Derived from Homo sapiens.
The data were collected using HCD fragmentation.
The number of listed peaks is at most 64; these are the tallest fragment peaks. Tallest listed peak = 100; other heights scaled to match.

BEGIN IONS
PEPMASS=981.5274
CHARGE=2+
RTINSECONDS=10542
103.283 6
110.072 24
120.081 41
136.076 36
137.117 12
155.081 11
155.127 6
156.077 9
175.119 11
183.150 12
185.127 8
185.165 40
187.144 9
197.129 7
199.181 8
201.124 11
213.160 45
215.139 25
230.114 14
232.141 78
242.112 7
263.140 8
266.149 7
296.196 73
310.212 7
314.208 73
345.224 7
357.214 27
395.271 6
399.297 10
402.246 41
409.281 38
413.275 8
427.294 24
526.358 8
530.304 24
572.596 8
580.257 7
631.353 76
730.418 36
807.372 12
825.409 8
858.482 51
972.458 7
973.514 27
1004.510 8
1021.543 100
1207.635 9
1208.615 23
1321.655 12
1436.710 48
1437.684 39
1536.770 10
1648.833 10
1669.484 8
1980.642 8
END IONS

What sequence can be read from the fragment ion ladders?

The neutral mass of the precursor (m/z 981.5274, 2+) is 1961.040 Da.

y-ion ladder, read starting at the C-terminus, from H2O plus a proton (19.018):
y1 175.119: +156.101 = R
y2 232.141: +57.022 = G
y3 345.224: +113.083 = L/I
y4 402.246: +57.022 = G
y5 530.304: +128.058 = Q
y6 631.353: +101.049 = T
y7 730.418: +99.065 = V
y8 858.482: +128.064 = Q
y9 1021.543: +163.061 = Y
y10 1207.635: +186.092 = W
y12 1436.710: +229.075 = a gap consistent with D + N
Remaining mass between the last y ion and MH+: 525.34 = a gap (residues unknown)

Reading the b ions from the N-terminus, with a proton (1.007) as the start:
b2 213.160: +212.153 = a gap consistent with L/I + V
b3 314.208: +101.048 = T
b4 427.294: +113.086 = L/I
b5 526.358: +99.064 = V

These singly charged ions give only part of the sequence: [212.153]TLV[229.075]WYQVTQGLGR. Mass does not tell L from I, so L stands for either.

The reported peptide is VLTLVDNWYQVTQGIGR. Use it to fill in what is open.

VL accounts for the 212.153 gap (calc. 212.152).
DN accounts for the 229.075 gap (calc. 229.070).
Whole peptide: calculated 1961.037 Da, measured 1961.040.

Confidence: 99%
Ion assignments: immonium Y (136.08), y1 (175.12), a2 (185.17), internal-LT-CO (187.14), internal-LT-H2O (197.13), internal-VT (201.12), b2 (213.16), internal-LT (215.14), internal-TQ (230.11), y2 (232.14), b3-H2O (296.20), b3 (314.21), y3 (345.22), a4 (399.30), y4 (402.25), b4-H2O (409.28), b4 (427.29), b5 (526.36), y5 (530.30), y6 (631.35), y7 (730.42), y8 (858.48), y9-NH3 (1004.51), y9 (1021.54), y10 (1207.64), y11 (1321.66), y12 (1436.71), y14 (1648.83)